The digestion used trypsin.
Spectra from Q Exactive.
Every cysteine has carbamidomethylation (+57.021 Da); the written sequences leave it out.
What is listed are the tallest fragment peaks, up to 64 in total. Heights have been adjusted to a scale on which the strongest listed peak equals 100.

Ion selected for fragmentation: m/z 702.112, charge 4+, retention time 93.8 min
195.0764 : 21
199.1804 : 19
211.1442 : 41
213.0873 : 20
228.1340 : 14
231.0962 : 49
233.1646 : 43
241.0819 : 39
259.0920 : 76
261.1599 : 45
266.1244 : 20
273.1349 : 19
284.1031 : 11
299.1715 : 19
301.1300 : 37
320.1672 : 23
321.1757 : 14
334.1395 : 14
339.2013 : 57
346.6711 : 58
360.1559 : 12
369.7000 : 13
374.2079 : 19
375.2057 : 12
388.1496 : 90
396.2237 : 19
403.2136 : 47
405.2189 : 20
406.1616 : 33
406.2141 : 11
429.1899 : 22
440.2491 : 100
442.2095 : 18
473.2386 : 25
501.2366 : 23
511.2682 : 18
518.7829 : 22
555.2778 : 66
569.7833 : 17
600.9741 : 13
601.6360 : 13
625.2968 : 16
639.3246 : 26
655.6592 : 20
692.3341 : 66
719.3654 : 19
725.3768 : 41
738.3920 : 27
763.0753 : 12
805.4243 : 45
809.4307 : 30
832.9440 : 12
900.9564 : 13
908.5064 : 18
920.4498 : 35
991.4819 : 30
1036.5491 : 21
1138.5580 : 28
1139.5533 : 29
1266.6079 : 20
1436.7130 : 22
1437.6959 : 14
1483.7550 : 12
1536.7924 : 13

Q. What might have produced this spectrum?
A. EEFLIPIYHQVAVQFADLHDTPGR(+10.01)
Chance of being right: 99%
Also possible: nothing close

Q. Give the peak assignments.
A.
211.1442,IP internal
228.1340,QV internal
231.0962,a_2
233.1646,FL-CO internal
241.0819,b_2-H2O
259.0920,b_2
261.1599,FL internal
266.1244,HQ internal
273.1349,YH-CO internal
299.1715,QVA internal
301.1300,YH internal
334.1395,FAD internal
339.2013,y_3
346.6711,y_6^2
374.2079,PIY internal
375.2057,VQF internal
388.1496,b_3-H2O
403.2136,y_7^2
406.1616,b_3
429.1899,YHQ internal
440.2491,y_4
501.2366,b_4-H2O
511.2682,PIYH internal
555.2778,y_5
569.7833,y_10^2
600.9741,y_16^3
625.2968,y_11-NH3^2
639.3246,PIYHQ internal
692.3341,y_6
725.3768,y_19^3
738.3920,PIYHQV internal
763.0753,y_20^3
805.4243,y_7
900.9564,y_16^2
920.4498,y_8
991.4819,y_9
1138.5580,y_10
1139.5533,y_10+i
1266.6079,y_11
1436.7130,y_13

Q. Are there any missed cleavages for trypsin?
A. None were missed.

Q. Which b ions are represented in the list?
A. b2 and b3.

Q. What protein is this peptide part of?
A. Acetyl-CoA carboxylase 1 (ACACA, Q13085), residues 2172 to 2195.

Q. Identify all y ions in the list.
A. y3, y4, y5, y6, y7, y8, y9, y10, y11, y13, y16, y19 and y20.